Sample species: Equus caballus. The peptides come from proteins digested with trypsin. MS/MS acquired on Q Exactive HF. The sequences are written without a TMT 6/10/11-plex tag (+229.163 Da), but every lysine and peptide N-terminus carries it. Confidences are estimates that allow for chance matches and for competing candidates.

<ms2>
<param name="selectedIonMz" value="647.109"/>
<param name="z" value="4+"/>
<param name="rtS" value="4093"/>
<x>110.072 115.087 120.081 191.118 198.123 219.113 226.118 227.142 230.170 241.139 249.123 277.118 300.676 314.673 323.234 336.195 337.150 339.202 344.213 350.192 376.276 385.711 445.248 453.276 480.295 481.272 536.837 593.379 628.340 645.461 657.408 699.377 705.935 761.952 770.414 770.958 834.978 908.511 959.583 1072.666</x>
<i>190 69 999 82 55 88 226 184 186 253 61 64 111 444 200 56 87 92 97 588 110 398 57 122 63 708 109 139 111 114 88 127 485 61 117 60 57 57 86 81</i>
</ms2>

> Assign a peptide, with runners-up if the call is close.
GGHFAAFEEPQLLAQDIRK 99%

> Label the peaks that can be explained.
immonium H (110.072) | immonium F (120.081) | internal-FA-28 (191.118) | internal-PQ-28 (198.123) | internal-FA (219.113) | internal-PQ (226.118) | cleaved tag (230.170) | b3^2+ (241.139) | internal-FE-28 (249.123) | internal-FE (277.118) | b4^2+ (314.673) | y3^2+ (323.234) | internal-PQL (339.202) | b2 (344.213) | b5^2+ (350.192) | y1 (376.276) | b6^2+ (385.711) | a3 (453.276) | y6^2+ (480.295) | b3 (481.272) | y7^2+ (536.837) | y8^2+ (593.379) | b4 (628.340) | y3 (645.461) | y9^2+ (657.408) | b5 (699.377) | y10^2+ (705.935) | b6 (770.414) | y12^2+ (834.978) | y13^2+ (908.511) | y6 (959.583) | y7 (1072.666)

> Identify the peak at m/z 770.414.
The ion at m/z 770.414 is b6, corresponding to the first 6 residues (GGHFAA), charge 1+.